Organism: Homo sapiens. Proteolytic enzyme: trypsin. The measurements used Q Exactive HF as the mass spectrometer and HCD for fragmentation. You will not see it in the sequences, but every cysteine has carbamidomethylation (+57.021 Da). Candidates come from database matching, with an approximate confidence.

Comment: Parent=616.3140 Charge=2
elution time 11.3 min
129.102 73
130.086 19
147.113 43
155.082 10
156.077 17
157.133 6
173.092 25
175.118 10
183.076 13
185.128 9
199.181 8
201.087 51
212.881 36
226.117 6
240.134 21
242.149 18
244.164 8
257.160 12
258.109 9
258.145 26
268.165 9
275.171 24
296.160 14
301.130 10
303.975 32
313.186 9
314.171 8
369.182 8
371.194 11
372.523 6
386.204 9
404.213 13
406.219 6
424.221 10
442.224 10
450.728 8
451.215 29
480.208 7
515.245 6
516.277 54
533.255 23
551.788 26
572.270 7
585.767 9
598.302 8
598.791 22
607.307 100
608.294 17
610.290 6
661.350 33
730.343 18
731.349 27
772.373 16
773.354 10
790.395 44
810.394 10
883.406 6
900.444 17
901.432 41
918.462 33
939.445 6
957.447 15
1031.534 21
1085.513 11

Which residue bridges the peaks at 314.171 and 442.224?
The gap amounts to 128.053; the matching residue is glutamine (Q) at residue mass 128.059.

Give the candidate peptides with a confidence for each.
EALQEKEEQK (confident)

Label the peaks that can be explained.
129.102,y1-H2O
130.086,y1-NH3
147.113,y1
157.133,AL-CO internal
173.092,a2
183.076,b2-H2O
185.128,AL internal
201.087,b2
242.149,LQ internal
257.160,y2-H2O
258.109,QE internal
258.145,y2-NH3
275.171,y2
296.160,b3-H2O
313.186,ALQ internal
314.171,b3
371.194,LQE internal
386.204,y3-H2O
404.213,y3
424.221,b4-H2O
442.224,b4
450.728,y7-H2O++
451.215,y7-NH3++
515.245,y4-H2O
516.277,y8++
533.255,y4
551.788,y9++
607.307,parent-H2O++
661.350,y5
772.373,y6-H2O
790.395,y6
810.394,b7-H2O
900.444,y7-H2O
901.432,y7-NH3
918.462,y7
939.445,b8-H2O
957.447,b8
1031.534,y8
1085.513,b9